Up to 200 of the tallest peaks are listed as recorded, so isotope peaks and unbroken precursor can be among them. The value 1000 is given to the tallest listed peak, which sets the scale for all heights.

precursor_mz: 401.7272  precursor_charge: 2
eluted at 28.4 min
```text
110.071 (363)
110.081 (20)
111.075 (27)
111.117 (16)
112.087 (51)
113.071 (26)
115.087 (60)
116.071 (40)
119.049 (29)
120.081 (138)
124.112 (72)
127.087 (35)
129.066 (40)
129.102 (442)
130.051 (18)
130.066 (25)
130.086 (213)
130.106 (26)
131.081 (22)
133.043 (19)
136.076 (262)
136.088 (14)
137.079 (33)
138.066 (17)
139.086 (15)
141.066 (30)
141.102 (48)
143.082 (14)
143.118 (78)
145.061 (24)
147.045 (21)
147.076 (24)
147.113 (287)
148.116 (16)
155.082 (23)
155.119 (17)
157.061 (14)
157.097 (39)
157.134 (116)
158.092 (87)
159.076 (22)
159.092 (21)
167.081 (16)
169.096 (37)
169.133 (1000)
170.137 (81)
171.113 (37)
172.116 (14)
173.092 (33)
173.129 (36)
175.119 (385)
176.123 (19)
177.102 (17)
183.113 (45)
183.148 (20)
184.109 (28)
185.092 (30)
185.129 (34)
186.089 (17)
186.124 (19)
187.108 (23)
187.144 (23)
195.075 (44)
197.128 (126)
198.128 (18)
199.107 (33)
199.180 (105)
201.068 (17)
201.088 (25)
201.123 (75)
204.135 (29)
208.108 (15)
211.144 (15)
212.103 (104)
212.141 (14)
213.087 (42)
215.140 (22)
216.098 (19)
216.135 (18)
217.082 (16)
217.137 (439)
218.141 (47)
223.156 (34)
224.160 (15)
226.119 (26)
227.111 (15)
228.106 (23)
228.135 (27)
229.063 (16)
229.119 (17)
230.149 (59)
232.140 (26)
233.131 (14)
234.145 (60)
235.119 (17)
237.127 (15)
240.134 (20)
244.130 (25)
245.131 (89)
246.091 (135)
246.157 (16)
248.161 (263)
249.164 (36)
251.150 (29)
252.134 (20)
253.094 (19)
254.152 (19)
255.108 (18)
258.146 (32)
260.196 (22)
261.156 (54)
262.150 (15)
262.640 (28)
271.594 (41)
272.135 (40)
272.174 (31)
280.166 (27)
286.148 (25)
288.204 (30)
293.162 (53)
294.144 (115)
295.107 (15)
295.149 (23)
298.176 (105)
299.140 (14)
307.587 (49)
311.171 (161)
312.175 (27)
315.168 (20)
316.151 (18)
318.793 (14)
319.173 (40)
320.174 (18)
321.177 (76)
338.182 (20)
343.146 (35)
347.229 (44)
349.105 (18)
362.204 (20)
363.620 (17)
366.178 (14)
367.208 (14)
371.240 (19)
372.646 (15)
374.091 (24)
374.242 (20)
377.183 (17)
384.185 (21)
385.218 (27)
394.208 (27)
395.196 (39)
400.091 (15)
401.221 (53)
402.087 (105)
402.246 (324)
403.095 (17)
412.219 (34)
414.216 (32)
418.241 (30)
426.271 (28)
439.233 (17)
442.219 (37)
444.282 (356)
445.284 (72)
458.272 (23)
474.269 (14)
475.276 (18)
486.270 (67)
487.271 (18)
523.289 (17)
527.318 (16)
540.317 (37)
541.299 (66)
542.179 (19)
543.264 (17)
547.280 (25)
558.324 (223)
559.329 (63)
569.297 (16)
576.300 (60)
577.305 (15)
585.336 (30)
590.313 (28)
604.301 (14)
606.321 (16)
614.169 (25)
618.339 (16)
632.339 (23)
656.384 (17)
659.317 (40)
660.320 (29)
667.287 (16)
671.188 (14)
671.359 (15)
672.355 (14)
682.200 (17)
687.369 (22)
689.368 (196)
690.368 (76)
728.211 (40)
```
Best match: LMNPVTK
Assignment confidence: 99%
Matched intensity: 31%
Backbone bonds with an ion: 6 of 6
Taxon: Oryctolagus cuniculus
Stretches of unproven order: none
Explained peaks: {"147.113": "y1", "248.161": "y2", "347.229": "y3", "444.282": "y4", "558.324": "y5", "689.368": "y6", "245.131": "b2", "129.102": "y1-H2O", "130.086": "y1-NH3", "230.149": "y2-H2O", "426.271": "y4-H2O", "540.317": "y5-H2O", "541.299": "y5-NH3", "671.359": "y6-H2O", "217.137": "a2", "280.166": "internal PVT-H2O", "298.176": "internal PVT", "311.171": "internal NPV", "343.146": "internal MNP", "412.219": "internal NPVT", "148.116": "y1 13C", "218.141": "a2 13C", "249.164": "y2 13C", "312.175": "internal NPV 13C", "445.284": "y4 13C", "559.329": "y5 13C", "690.368": "y6 13C"}

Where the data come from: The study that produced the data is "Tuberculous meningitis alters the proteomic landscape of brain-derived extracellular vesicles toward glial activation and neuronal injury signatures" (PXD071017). The specimen is from Oryctolagus cuniculus. Experimental condition: material: brain-derived extracellular vesicles. Proteolysis was carried out with trypsin. Instrument for these spectra: Orbitrap Exploris 240.